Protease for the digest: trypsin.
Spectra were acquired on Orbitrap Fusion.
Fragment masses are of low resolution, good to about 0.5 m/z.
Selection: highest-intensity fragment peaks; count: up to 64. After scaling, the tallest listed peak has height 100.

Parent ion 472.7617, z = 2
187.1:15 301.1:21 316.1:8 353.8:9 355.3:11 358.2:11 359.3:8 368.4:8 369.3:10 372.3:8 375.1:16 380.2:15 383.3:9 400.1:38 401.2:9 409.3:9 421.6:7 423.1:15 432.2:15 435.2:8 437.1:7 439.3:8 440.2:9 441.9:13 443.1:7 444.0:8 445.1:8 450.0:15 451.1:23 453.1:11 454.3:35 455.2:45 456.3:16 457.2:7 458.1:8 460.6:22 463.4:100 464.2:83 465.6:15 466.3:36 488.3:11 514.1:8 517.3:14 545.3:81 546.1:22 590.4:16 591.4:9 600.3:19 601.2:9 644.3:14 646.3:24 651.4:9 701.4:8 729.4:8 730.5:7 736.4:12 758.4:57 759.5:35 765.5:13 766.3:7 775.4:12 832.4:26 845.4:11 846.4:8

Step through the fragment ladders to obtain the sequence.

The precursor ion (m/z 472.7617, charge 2+) has a neutral mass of 943.509 Da.

y series, C-terminal end first, starting from the mass of water plus a proton (19.018):
y(n) 375.1: +356.1 = an unresolved gap
y(n) 488.3: +113.2 = L/I
y(n) 545.3: +57.0 = G
y(n) 644.3: +99.0 = V
y(n) 701.4: +57.1 = G
y(n) 758.4: +57.0 = G
y(n) 845.4: +87.0 = S
Delta (MH+ - last y): 99.1 = V

b series, reading in from the N-terminus, initial value a proton (1.007):
b(n) 187.1: +186.1 = a gap that may be W, or A + D, or E + G, or S + V (this step gives no order)
b(n) 301.1: +114.0 = tentatively N, or G + G
b(n) 400.1: +99.0 = V
b(n) 457.2: +57.1 = G

Partial sequence: VSGGVGL(356.1 Da). Each L may be isoleucine.

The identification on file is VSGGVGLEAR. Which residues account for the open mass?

EAR accounts for the 356.1 gap (calc. 356.181).
Its calculated mass is 943.509 Da, and the precursor gives 943.509.

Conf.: 99%
Annotation: b2 187.1, b4 301.1, a5 372.3, y3 375.1, b5 400.1, b5 isotope 401.2, b6-H2O 439.3, b6 457.2, precursor-H2O++ 463.4, y4 488.3, y5 545.3, y5 isotope 546.1, y6 644.3, y7 701.4, y8 758.4, y8 isotope 759.5, y9 845.4